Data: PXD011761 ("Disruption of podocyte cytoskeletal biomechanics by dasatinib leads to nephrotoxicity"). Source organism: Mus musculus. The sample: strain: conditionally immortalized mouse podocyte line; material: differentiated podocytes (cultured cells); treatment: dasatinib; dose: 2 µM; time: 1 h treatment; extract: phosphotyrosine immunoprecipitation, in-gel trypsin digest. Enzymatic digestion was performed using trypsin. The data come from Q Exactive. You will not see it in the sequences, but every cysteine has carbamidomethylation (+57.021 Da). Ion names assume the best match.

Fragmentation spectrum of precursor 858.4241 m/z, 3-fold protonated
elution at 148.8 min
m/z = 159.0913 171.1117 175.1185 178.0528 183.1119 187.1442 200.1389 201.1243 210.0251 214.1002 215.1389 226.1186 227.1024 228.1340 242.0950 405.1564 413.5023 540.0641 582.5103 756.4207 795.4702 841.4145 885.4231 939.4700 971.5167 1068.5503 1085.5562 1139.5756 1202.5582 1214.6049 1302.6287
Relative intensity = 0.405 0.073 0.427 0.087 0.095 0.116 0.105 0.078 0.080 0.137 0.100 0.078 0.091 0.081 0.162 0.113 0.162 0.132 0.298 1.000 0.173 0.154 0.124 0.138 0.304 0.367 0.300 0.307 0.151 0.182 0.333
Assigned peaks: y6+ 756.4207, y1+ 175.1185, Imm-W 159.0913, y9-NH3+ 1068.5503, b12+ 1302.6287, b11+ 1139.5756, y8+ 971.5167, y9+ 1085.5562, internal VT-H2O 183.1119, internal PE 227.1024, internal QP 226.1186, internal VT 201.1243, b2+ 171.1117
Peptide call: AVTELGRPDAEYWNSQPEILER, probability 0.90
PTMs: none
Elemental formula: C113H173N31O38
Calculated monoisotopic mass: 2572.2558 Da
Explained intensity: 61%
Bond coverage: 7 of 21
Order taken from the database: A1-V2, T3-E11, S15-Q16, P17-E21